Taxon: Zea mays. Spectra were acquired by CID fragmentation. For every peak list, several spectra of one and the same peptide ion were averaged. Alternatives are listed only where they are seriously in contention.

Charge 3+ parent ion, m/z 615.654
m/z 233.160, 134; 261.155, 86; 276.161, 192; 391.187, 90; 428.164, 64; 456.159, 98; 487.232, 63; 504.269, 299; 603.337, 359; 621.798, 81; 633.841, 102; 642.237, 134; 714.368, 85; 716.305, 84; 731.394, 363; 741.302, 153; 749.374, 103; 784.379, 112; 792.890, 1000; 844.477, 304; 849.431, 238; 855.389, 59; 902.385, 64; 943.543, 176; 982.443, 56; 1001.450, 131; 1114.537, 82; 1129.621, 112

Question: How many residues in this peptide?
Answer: 15 amino acid residues.

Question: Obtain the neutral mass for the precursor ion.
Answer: 1843.940 Da, the result of (m/z minus 1.00728) times 3.

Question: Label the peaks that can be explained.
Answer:
mz,ion
276.161,y2
391.187,y3
504.269,y4
603.337,y5
731.394,y6
844.477,y7
943.543,y8
1129.621,y9
633.841,y10²⁺
749.374,y12²⁺
792.890,y13²⁺
849.431,y14²⁺
261.155,b2
716.305,b6
902.385,b7
1001.450,b8
1114.537,b9
621.798,b10²⁺
714.368,y6-NH3
784.379,y13-NH3²⁺
233.160,a2
456.159,int. SC[Carbamidomethyl]AH

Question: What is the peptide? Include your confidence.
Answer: {"FLSC[Carbamidomethyl]AHWVLQVLDTR": "firm, 99%"}

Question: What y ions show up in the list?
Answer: y2, y3, y4, y5, y6, y7, y8, y9, y10, y12, y13 and y14.

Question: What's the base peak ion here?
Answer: Identity of m/z 792.890: y13²⁺ - the last 13 residues (SCAHWVLQVLDTR), charge 2+.

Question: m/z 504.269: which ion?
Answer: Ion: y4. m/z: 504.269. Corresponds to the last 4 residues (LDTR), charge 1+.

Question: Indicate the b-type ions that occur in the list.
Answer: b2, b6, b7, b8, b9 and b10.